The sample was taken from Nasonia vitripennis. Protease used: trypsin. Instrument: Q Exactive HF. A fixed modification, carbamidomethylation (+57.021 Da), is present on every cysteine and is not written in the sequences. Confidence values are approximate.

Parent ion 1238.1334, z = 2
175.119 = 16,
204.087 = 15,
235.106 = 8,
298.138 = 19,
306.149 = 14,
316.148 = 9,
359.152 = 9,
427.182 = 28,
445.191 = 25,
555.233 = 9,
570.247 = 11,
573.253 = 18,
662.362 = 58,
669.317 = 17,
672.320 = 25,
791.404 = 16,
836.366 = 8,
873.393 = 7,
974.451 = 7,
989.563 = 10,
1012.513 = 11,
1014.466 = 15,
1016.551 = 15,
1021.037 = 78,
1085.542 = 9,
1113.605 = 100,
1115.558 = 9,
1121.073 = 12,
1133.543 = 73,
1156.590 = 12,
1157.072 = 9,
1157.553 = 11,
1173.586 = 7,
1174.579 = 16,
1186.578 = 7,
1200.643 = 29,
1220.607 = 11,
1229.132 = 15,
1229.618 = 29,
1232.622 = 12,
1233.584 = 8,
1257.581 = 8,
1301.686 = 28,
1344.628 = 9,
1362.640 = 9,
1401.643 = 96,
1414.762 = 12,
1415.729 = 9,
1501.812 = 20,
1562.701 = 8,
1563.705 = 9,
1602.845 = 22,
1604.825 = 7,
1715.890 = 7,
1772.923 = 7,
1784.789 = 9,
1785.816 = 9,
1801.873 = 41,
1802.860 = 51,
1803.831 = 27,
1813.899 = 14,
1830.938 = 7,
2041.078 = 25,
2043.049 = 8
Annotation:
1113.605  y10
1021.037  y20++
662.362  y6
1200.643  y11
1229.618  parent-NH3++
1301.686  y12
2041.078  y20
1602.845  y15
1501.812  y14
298.138  int. AEP
791.404  y7
1174.579  b12
175.119  y1
1229.132  parent-H2O++
1016.551  y9
1813.899  b18
306.149  b3
1156.590  y23++
1121.073  y22++
1414.762  y13
1012.513  y20-NH3++
1157.553  b12-NH3
1362.640  b14
1344.628  b14-H2O
1085.542  y21++
235.106  b2
974.451  b10
1772.923  y17
Proposed peptide: YAAEPNGGLTSLTSPPKEPSFGVR
Match confidence: secure
Monoisotopic mass: 2474.2442 Da
Mass error: +3.3 ppm
Matched intensity: 49%
Cleavages seen: 15 of 23
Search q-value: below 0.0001
Neutral mass: 2474.252 Da
Stretches of unproven order: P5-G7, G8-L9, P16-K17, P19-V23